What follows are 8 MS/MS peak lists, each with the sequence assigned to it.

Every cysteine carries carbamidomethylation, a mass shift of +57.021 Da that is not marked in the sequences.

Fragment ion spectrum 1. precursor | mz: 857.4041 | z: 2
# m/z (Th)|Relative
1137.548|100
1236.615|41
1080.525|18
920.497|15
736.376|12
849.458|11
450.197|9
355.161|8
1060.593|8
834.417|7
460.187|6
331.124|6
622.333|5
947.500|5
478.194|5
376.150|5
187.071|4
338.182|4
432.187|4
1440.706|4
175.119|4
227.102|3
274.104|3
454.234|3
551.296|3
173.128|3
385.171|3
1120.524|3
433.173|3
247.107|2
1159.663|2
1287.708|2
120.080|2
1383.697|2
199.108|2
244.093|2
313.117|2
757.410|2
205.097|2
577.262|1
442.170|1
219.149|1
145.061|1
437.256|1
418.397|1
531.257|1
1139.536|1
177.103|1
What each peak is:
120.08 → Imm-F
145.06 → b2
175.12 → y1
177.10 → GF-CO internal
187.07 → GE internal
205.10 → GF internal
244.09 → GEG internal
274.10 → b3
313.12 → b4-H2O
331.12 → b4
338.18 → y2
437.26 → y3
450.20 → a5
460.19 → b5-H2O
478.19 → b5
551.30 → y4
577.26 → b6
622.33 → y5
736.38 → y6
849.46 → y7
920.50 → y8
1080.53 → y9
1120.52 → y10-NH3
1137.55 → y10
1236.62 → y11
1383.70 → y12
1440.71 → y13
Call: SGEGFVGCALNANVYR - almost certain, 99%
Organism: Trichoplusia ni
Order not shown by the fragments: S1-G2

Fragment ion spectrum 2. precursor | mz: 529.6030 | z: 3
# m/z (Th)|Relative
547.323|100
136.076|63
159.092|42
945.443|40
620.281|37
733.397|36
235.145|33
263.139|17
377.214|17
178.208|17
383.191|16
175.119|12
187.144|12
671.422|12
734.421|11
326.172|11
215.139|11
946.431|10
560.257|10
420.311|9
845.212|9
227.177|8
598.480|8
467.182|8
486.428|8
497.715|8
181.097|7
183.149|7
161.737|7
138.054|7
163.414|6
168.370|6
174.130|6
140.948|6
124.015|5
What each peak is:
136.08 → Imm-Y
159.09 → Imm-W
175.12 → y1
187.14 → IT-CO internal
215.14 → IT internal
235.15 → a2
263.14 → b2
377.21 → y3
547.32 → y5
733.40 → y6
Call: VYVYQNSWGITTR - highly likely, 90%
Order not shown by the fragments: V1-Y2, V3-S7, G9-I10

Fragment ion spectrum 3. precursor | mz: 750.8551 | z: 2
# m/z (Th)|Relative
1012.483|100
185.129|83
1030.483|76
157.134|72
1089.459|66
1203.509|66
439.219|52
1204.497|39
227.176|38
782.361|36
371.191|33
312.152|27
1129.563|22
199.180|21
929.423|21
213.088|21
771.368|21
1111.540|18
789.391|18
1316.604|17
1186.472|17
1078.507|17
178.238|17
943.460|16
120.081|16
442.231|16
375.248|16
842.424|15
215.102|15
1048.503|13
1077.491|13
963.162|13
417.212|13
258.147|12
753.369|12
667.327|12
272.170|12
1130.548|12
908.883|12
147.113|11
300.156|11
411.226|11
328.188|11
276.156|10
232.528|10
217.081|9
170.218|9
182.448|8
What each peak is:
120.08 → Imm-F
147.11 → y1
157.13 → a2
185.13 → b2
199.18 → LL-CO internal
227.18 → LL internal
258.15 → y2-H2O
276.16 → y2
439.22 → y3
667.33 → y5
782.36 → y6
929.42 → y7
1089.46 → y8
1186.47 → y9-NH3
1203.51 → y9
1316.60 → y10
Call: ALLNCFDDIYEK - almost certain, 99%
Organism: Trichoplusia ni
Order not shown by the fragments: A1-L2, D8-I9

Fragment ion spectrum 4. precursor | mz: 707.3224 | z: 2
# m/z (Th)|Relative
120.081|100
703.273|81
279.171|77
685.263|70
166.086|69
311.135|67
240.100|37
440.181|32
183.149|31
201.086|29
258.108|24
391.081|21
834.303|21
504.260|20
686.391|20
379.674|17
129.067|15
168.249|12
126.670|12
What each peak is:
120.08 → Imm-F
166.09 → y1
201.09 → AE internal
240.10 → b2-H2O
258.11 → b2
279.17 → y2
311.14 → b3-H2O
440.18 → b4-H2O
685.26 → b7-H2O
703.27 → b7
Call: EQAEMGGMSTLLF - highly likely, 90%
Order not shown by the fragments: E1-Q2, A3-G7, M8-L11

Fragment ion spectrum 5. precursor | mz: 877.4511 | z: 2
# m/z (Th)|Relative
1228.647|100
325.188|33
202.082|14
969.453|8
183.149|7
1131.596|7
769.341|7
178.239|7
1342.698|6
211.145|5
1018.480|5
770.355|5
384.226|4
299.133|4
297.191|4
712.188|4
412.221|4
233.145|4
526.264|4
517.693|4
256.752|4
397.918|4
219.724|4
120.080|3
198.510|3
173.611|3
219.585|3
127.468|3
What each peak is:
183.15 → PL-CO internal
202.08 → b2
211.15 → PL internal
299.13 → b3
325.19 → NPL internal
384.23 → a4
412.22 → b4
526.26 → b5
1131.60 → y11
1228.65 → y12
1342.70 → y13
Call: SNPLNPPTATDADLSIK - highly likely, 90%
Organism: Trichoplusia ni
Order not shown by the fragments: S1-N2, P7-K17

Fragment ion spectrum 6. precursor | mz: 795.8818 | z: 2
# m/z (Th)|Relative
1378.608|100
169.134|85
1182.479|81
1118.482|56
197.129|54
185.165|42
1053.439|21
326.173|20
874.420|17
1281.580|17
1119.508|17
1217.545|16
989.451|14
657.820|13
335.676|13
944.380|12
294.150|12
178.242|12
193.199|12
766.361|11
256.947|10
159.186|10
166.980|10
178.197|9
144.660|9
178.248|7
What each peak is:
185.17 → a2
294.15 → y2
326.17 → PVE internal
766.36 → y6
874.42 → y8-CH4SO
1053.44 → y9
1118.48 → y10-CH4SO
1182.48 → y10
1217.55 → y11-CH4SO
1378.61 → y12
Call: VLPVEDGDTEEIM[Oxidation]K - highly likely, 90%
Organism: Trichoplusia ni
Order not shown by the fragments: V1-L2, P3-V4, D6-D8, T9-I12, M13-K14

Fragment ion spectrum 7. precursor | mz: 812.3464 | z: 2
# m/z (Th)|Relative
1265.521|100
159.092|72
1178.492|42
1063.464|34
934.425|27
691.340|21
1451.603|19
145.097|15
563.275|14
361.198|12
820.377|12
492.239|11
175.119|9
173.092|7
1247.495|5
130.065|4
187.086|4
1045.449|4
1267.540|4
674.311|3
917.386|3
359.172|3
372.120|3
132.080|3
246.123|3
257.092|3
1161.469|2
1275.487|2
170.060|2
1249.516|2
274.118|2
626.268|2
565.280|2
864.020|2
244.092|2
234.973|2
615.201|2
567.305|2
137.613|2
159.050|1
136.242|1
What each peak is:
145.10 → a2
159.09 → Imm-W
173.09 → b2
175.12 → y1
244.09 → EN internal
246.12 → WS-CO internal
274.12 → WS internal
359.17 → b3
361.20 → y2
492.24 → y3
563.28 → y4
674.31 → y5-NH3
691.34 → y5
820.38 → y6
917.39 → y7-NH3
934.43 → y7
1045.45 → y8-H2O
1063.46 → y8
1161.47 → y9-NH3
1178.49 → y9
1265.52 → y10
1451.60 → y11
Call: TAWSDENEQAMWR - almost certain, 99%
Organism: Trichoplusia ni
Order not shown by the fragments: T1-A2

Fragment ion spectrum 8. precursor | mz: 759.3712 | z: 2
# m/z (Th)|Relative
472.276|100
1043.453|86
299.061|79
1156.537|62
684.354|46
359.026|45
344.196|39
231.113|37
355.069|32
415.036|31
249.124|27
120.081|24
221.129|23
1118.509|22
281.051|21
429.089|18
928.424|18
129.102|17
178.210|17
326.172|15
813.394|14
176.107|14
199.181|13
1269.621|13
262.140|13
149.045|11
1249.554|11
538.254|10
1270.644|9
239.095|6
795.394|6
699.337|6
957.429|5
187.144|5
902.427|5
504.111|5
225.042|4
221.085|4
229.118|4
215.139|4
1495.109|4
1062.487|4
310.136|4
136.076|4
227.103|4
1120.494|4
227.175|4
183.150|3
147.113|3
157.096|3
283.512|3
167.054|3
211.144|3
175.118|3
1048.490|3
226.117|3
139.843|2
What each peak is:
120.08 → Imm-F
129.10 → y1-H2O
147.11 → y1
183.15 → PL-CO internal
187.14 → TI-CO internal
199.18 → II-CO internal
211.14 → PL internal
215.14 → TI internal
221.13 → a2
227.10 → EP internal
227.18 → II internal
229.12 → ID internal
231.11 → b2-H2O
249.12 → b2
262.14 → y2
326.17 → DPL internal
344.20 → b3-H2O
472.28 → y4
538.25 → PDPLD internal
684.35 → y6
795.39 → y7-H2O
813.39 → y7
928.42 → y8
1043.45 → y9
1156.54 → y10
1269.62 → y11
Call: FTIIDDEPDPLDK - almost certain, 99%
Organism: Trichoplusia ni
Order not shown by the fragments: F1-T2, P8-D9, P10-L11

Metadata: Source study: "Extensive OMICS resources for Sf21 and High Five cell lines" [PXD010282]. The study covers Spodoptera frugiperda and Trichoplusia ni. Digestion enzyme: trypsin. Note that fragments of known charge are reported as if singly charged.